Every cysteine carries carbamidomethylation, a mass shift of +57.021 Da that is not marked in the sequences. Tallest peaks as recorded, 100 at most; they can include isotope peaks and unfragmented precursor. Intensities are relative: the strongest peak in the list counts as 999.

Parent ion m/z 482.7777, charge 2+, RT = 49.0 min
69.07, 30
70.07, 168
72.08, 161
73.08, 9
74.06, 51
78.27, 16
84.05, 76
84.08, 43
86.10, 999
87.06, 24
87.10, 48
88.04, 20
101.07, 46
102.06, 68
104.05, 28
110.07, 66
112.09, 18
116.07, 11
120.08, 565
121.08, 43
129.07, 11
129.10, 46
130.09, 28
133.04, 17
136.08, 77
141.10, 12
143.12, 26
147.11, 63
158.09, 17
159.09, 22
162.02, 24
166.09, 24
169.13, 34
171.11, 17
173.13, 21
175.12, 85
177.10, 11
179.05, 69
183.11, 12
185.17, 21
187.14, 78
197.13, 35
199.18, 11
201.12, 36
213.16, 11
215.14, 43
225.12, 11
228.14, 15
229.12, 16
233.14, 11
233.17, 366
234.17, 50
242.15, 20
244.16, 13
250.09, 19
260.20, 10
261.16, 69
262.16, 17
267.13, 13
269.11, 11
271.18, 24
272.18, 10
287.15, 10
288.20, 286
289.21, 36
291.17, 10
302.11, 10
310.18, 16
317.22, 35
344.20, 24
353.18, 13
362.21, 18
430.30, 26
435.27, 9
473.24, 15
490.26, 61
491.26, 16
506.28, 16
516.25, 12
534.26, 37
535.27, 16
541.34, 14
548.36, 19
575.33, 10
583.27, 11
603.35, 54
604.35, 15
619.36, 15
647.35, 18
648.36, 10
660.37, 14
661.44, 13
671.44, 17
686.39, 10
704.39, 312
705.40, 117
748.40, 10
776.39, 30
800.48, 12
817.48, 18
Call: FITISDLR, probability 0.99
Mods: none
Theoretical neutral mass: 963.5389 Da
Share of listed intensity explained: 67%
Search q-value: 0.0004
Stretches of unproven order: S5-D6
Interpreted peaks: Imm-L/I = 86.10, Imm-F = 120.08, a(2)+ = 233.17, y(6)+ = 704.39, y(2)+ = 288.20, y(6)+ isotope = 705.40, y(1)+ = 175.12, int. IT-CO = 187.14, b(2)+ = 261.16, y(4)+ = 490.26, y(5)+ = 603.35, Imm-T = 74.06, a(2)+ isotope = 234.17, Imm-L/I isotope = 87.10, int. IT = 215.14, Imm-F isotope = 121.08, int. IS = 201.12, y(2)+ isotope = 289.21, int. IT-H2O = 197.13, b(3)-H2O+ = 344.20, y(2)-NH3+ = 271.18, int. IS-CO = 173.13, Imm-D = 88.04, b(3)+ = 362.21, Imm-R-NH3 = 112.09, y(7)+ = 817.48, y(1)-NH3+ = 158.09, b(2)+ isotope = 262.16, y(4)+ isotope = 491.26, int. DL = 229.12, y(4)-NH3+ = 473.24, y(5)+ isotope = 604.35, int. IS-H2O = 183.11, y(6)-H2O+ = 686.39

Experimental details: Peptides were produced with trypsin as the protease. Peptide fragmentation: HCD.